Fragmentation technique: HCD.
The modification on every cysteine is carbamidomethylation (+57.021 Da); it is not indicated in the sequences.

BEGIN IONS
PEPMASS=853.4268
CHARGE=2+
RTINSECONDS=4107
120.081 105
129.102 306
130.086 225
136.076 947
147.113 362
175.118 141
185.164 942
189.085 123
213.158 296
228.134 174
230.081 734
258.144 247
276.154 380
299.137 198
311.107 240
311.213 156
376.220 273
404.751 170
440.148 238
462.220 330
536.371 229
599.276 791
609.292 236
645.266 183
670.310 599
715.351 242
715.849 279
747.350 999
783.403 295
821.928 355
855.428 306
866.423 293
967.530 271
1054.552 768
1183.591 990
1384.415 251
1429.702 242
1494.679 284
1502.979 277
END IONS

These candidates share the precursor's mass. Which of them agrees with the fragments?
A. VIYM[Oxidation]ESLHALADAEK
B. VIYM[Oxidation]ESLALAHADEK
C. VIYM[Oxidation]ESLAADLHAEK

Option B: VIYM[Oxidation]ESLALAHADEK. b and y ion matches: 10 for A, 13 for B and 10 for C.

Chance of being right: 0.99
Ions assigned:
y1-H2O+: 129.102
y1-NH3+: 130.086
imm Y: 136.076
y1+: 147.113
a2+: 185.164
b2+: 213.158
y2-H2O+: 258.144
y2+: 276.154
YM[Oxidation] internal: 311.107
b3+: 376.220
YM[Oxidation]E internal: 440.148
y4+: 462.220
y5+: 599.276
y6+: 670.310
y13-CH4SO++: 715.351
b13++: 715.849
y13++: 747.350
y7+: 783.403
y9+: 967.530
y10+: 1054.552
y11+: 1183.591